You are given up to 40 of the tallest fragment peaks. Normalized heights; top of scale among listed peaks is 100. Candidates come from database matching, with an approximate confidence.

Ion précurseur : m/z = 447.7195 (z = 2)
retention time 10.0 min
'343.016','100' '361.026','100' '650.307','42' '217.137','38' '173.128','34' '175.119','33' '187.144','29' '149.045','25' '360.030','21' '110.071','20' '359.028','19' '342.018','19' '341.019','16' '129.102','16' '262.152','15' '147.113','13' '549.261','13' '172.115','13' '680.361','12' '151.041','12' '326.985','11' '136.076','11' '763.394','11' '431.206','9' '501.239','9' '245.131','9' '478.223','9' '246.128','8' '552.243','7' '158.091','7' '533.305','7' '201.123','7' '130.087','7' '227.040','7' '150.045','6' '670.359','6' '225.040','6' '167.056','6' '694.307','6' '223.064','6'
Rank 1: MLTASESR
Certainty: 99%
Next best: none close
Calculated monoisotopic mass: 893.4277 Da
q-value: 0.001
Protein match: Transmembrane protein 79 (TMEM79, Q5E9U3)
Taxon: Bos taurus
What each peak is:
'343.016','100'(?) '361.026','100'(?) '650.307','42'(y6) '217.137','38'(a2) '173.128','34'(?) '175.119','33'(y1) '187.144','29'(?) '149.045','25'(?) '360.030','21'(?) '110.071','20'(?) '359.028','19'(?) '342.018','19'(?) '341.019','16'(?) '129.102','16'(?) '262.152','15'(y2) '147.113','13'(?) '549.261','13'(y5) '172.115','13'(?) '680.361','12'(?) '151.041','12'(?) '326.985','11'(?) '136.076','11'(?) '763.394','11'(y7) '431.206','9'(?) '501.239','9'(?) '245.131','9'(b2) '478.223','9'(y4) '246.128','8'(?) '552.243','7'(?) '158.091','7'(y1-NH3) '533.305','7'(?) '201.123','7'(?) '130.087','7'(?) '227.040','7'(?) '150.045','6'(?) '670.359','6'(?) '225.040','6'(?) '167.056','6'(?) '694.307','6'(?) '223.064','6'(?)

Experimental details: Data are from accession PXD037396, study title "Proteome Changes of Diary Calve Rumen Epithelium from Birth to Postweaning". Organism(s): Bos taurus. Conditions of this sample: strain: Holstein; material: rumen epithelium. Proteins were digested with trypsin. Spectra were acquired by HCD fragmentation; the instrument was Q Exactive HF.